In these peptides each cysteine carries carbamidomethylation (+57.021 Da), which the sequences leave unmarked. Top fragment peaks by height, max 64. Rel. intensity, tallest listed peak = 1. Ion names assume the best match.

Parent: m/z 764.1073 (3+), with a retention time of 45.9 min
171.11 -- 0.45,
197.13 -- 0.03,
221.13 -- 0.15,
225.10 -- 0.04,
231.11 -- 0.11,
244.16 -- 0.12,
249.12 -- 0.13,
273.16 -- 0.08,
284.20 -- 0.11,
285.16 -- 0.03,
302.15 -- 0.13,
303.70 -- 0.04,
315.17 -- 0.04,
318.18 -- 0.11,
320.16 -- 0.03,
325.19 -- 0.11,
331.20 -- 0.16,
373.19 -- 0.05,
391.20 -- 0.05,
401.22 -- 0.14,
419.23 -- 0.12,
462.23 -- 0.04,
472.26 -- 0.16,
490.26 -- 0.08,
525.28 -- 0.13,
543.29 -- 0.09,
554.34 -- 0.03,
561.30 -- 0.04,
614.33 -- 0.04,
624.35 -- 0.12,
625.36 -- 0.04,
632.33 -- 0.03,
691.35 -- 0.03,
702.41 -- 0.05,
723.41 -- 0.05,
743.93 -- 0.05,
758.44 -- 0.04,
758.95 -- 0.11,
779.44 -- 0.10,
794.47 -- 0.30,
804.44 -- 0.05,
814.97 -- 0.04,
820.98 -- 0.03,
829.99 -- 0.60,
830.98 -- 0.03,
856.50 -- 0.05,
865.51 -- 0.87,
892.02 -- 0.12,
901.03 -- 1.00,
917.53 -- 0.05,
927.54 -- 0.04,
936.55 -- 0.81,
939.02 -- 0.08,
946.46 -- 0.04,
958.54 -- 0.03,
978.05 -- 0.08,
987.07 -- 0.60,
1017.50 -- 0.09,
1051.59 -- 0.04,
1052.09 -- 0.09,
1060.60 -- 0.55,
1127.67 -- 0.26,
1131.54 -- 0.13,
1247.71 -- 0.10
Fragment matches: y(2) 244.16, y(3) 331.20, y(5) 525.28, y(6) 624.35, y(7) 723.41, y(13) 1247.71, y(14)(2+) 702.41, y(15)(2+) 758.95, y(16)(2+) 794.47, y(17)(2+) 829.99, y(18)(2+) 865.51, y(19)(2+) 901.03, y(20)(2+) 936.55, y(21)(2+) 987.07, y(22)(2+) 1060.60, b(2) 171.11, b(3) 318.18, b(4) 419.23, b(5) 490.26, b(6) 561.30, y(17)-H2O(2+) 820.98, y(18)-H2O(2+) 856.50, y(19)-H2O(2+) 892.02, y(20)-H2O(2+) 927.54, y(21)-H2O(2+) 978.05, y(22)-H2O(2+) 1051.59, y(22)-NH3(2+) 1052.09, b(4)-H2O 401.22, b(5)-H2O 472.26, b(6)-H2O 543.29, b(7)-H2O 614.33, prec-NH3(3+) 758.44, FT-CO internal 221.13, HS internal 225.10, FT-H2O internal 231.11, FT internal 249.12, AAAA internal 285.16, FTA-H2O internal 302.15, TAAA internal 315.17, FTA internal 320.16, FTAA internal 391.20
Hits:
#1 AVFTAAAAAIRPGGSLLVVGHSPK [confident, 99%]
Cleavages seen: 15 of 23
Source protein: Methyltransferase domain-containing protein (RAM_06735, A0A9R0U6Q4)
Location: 128-151
Measured neutral mass: 2289.300 Da
Order taken from the database: A1-V2, P12-L17, G20-H21, P23-K24

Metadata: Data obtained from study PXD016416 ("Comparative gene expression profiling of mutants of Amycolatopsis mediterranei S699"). This one is from Amycolatopsis mediterranei S699. The protein sample was treated with trypsin for digestion. Instrument for these spectra: Q Exactive.